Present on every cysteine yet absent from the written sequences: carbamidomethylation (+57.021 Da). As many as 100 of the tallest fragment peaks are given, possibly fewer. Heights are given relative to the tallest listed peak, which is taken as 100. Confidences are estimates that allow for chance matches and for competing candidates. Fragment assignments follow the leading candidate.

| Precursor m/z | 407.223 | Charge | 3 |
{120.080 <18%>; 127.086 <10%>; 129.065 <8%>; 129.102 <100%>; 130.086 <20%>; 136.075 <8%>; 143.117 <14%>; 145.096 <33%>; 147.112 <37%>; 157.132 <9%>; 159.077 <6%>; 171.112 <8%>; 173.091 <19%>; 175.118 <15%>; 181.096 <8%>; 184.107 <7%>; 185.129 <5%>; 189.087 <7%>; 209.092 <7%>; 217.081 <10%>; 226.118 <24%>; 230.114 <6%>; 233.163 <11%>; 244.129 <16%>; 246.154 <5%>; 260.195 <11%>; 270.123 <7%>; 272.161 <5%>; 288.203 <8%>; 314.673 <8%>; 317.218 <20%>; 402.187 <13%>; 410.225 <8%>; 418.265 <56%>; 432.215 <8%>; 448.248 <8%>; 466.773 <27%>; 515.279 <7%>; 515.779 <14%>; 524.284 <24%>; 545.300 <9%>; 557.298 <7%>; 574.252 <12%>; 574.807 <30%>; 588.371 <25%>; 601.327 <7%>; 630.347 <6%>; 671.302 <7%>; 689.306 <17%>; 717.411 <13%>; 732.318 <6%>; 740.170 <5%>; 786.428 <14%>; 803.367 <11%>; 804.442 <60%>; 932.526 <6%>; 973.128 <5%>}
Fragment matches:
129.102	y(1)-H2O
130.086	y(1)-NH3
143.117	GI-CO internal
145.096	a(2)
147.112	y(1)
159.077	TG internal
171.112	GI internal
173.091	b(2)
189.087	TD-CO internal
217.081	TD internal
244.129	DK internal
260.195	y(2)
272.161	GIT internal
317.218	y(3)
418.265	y(4)
466.773	y(9) 2+
515.279	y(10)-H2O 2+
515.779	y(10)-NH3 2+
524.284	y(10) 2+
574.807	y(11) 2+
588.371	y(6)
671.302	b(7)-H2O
689.306	b(7)
717.411	y(7)
786.428	y(8)-H2O
804.442	y(8)
932.526	y(9)
Peptide matches: {"ATDKSEGITGLK": "almost certain, 99%"}
Modifications: none | Theoretical neutral mass: 1218.6456 Da | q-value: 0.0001 | Protein: DNA replication licensing factor mcm-6 (mcm-6, P34647) | Position in protein: 273-284 | Protein's organism: Caenorhabditis elegans | Precursor neutral mass: 1218.647 Da | Residues whose order the peaks leave open: none

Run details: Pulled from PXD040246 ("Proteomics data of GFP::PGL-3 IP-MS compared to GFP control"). The sample was sourced from Caenorhabditis elegans. Experimental condition: material: embryos; treatment: heat stress (26 °C); extract: GFP-Trap immunoprecipitation. Protease: trypsin. Spectra from Orbitrap Exploris 480, fragmentation method HCD.